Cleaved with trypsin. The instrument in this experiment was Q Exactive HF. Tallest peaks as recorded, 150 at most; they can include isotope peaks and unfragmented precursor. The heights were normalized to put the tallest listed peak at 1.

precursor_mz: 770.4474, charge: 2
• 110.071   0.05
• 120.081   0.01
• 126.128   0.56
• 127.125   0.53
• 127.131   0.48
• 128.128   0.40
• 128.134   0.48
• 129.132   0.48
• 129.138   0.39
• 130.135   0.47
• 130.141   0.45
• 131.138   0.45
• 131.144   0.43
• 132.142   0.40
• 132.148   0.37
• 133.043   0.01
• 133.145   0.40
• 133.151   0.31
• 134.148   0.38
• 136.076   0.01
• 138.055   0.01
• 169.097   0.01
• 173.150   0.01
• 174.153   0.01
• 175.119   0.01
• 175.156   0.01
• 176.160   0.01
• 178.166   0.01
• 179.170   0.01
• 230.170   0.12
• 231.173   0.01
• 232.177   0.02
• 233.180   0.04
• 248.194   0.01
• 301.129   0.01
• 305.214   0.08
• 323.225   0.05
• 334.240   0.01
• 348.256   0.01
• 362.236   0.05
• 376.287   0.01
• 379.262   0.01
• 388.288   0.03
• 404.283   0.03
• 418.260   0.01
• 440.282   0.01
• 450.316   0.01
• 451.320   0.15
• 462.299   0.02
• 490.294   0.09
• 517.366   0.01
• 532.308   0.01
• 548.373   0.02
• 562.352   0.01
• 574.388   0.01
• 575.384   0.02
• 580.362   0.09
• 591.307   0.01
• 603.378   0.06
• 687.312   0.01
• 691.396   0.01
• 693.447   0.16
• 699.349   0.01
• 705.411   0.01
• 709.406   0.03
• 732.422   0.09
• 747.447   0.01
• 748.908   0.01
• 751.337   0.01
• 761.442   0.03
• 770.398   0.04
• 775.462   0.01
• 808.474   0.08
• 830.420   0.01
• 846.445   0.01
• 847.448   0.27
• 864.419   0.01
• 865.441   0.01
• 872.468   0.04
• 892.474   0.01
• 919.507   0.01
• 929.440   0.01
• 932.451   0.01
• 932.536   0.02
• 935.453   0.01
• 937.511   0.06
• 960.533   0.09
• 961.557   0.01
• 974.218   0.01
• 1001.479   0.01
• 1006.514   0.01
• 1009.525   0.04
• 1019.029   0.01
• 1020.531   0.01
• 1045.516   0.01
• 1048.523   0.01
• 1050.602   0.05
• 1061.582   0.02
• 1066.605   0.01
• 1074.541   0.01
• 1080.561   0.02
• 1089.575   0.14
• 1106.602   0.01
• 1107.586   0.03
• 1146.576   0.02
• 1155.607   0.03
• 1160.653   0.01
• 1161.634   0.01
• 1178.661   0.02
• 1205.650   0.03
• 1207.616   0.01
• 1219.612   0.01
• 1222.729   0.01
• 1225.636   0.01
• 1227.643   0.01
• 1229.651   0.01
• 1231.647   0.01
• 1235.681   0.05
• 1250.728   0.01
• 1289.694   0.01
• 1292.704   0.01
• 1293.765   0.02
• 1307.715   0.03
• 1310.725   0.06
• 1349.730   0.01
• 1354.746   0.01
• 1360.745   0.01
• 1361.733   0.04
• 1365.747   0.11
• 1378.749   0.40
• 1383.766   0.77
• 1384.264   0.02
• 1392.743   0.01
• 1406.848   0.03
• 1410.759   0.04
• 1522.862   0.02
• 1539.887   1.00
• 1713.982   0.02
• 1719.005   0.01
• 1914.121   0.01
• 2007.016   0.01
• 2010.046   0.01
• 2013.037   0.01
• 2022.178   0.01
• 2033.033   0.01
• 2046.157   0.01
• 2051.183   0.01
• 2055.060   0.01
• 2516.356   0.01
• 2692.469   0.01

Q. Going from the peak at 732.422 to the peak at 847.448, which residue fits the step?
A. Gap: 115.026 | Match: aspartate (D) | Residue mass: 115.027

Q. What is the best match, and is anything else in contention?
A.
#1 (+304.21)-GQLEDLEK(+304.21) | 0.99

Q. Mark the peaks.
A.
126.128  tag reporter
127.125  tag reporter
127.131  tag reporter
128.128  tag reporter
128.134  tag reporter
129.132  tag reporter
129.138  tag reporter
130.135  tag reporter
130.141  tag reporter
131.138  tag reporter
131.144  tag reporter
132.142  tag reporter
132.148  tag reporter
133.145  tag reporter
133.151  tag reporter
134.148  tag reporter
305.214  cleaved tag
334.240  a(1)
362.236  b(1)
451.320  y(1)
462.299  a(2)
490.294  b(2)
562.352  y(2)-H2O
575.384  a(3)
580.362  y(2)
603.378  b(3)
693.447  y(3)
732.422  b(4)
761.442  prec-H2O++
808.474  y(4)
830.420  b(5)-NH3
847.448  b(5)
919.507  y(5)-H2O
932.536  a(6)
937.511  y(5)
960.533  b(6)
1050.602  y(6)
1061.582  a(7)
1089.575  b(7)
1160.653  y(7)-H2O
1161.634  y(7)-NH3
1178.661  y(7)
1539.887  prec

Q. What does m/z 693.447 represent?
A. That peak, m/z 693.447, is y(3): the last 3 residues (LEK), charge 1+.

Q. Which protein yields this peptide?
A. Coiled coil domain containing 88A (Ccdc88a, A0ABK0LW68), residues 1210 to 1217.

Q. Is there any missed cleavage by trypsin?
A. None present.

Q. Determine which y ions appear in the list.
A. y1, y2, y3, y4, y5, y6 and y7.